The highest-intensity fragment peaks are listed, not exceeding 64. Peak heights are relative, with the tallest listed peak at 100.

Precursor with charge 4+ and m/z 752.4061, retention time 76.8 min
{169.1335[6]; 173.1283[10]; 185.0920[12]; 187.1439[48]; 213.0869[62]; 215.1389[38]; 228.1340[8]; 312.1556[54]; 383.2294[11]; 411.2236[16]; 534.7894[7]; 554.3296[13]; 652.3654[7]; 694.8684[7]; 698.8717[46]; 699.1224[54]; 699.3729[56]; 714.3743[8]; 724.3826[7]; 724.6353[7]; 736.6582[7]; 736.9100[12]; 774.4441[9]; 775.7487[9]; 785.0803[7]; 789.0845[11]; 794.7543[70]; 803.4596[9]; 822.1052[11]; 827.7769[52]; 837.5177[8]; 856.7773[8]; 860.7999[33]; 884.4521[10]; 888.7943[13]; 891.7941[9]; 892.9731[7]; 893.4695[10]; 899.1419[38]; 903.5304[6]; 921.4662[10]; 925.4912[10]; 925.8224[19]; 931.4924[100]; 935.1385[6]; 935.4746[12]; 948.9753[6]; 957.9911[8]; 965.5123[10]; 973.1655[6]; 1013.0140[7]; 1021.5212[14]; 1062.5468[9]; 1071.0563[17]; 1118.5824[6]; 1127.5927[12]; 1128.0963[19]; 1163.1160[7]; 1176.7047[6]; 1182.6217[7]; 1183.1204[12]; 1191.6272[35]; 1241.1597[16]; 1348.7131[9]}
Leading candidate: ITPDVVGAIVQEATTYFRRDRGATLEK (90%)
Formula: C132H216N38O42 | Precursor error: +0.6 ppm | Bonds covered: 11 of 26 | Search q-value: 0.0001 | Neutral mass: 3005.595 Da
Explained peaks: 774.4441 is y(7)+, 892.9731 is y(15)++, 1021.5212 is y(17)++, 1071.0563 is y(18)++, 714.3743 is y(18)+++, 1127.5927 is y(19)++, 1163.1160 is y(20)++, 775.7487 is y(20)+++, 1191.6272 is y(21)++, 794.7543 is y(21)+++, 1241.1597 is y(22)++, 827.7769 is y(22)+++, 860.7999 is y(23)+++, 899.1419 is y(24)+++, 931.4924 is y(25)+++, 698.8717 is y(25)++++, 215.1389 is b(2)+, 884.4521 is y(15)-NH3++, 948.9753 is y(16)-NH3++, 1013.0140 is y(17)-NH3++, 1062.5468 is y(18)-NH3++, 1182.6217 is y(21)-H2O++, 1183.1204 is y(21)-NH3++, 187.1439 is a(2)+, 185.0920 is int PD-CO, 213.0869 is int PD, 228.1340 is int VQ, 312.1556 is int PDV, 411.2236 is int PDVV, 699.1224 is y(25)++++ iso1, 699.3729 is y(25)++++ iso2, 893.4695 is y(15)++ iso1, 1128.0963 is y(19)++ iso1

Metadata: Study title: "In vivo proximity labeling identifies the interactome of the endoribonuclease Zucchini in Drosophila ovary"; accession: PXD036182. The sample was prepared from Drosophila melanogaster. Ovaries lysed in SDS, acetone precipitated, urea denatured, reduced, alkylated, trypsin digested; biotinylated peptides enriched on streptavidin beads and eluted with acetonitrile/TFA; label-free LC-MS/MS on Orbitrap Eclipse. Sample details: material: ovary; genotype: transgenic Zucchini-TurboID; treatment: bait: Zucchini-TurboID; extract: streptavidin-enriched biotinylated peptides. The protease here was trypsin. Spectra were recorded on Orbitrap Eclipse using HCD fragmentation.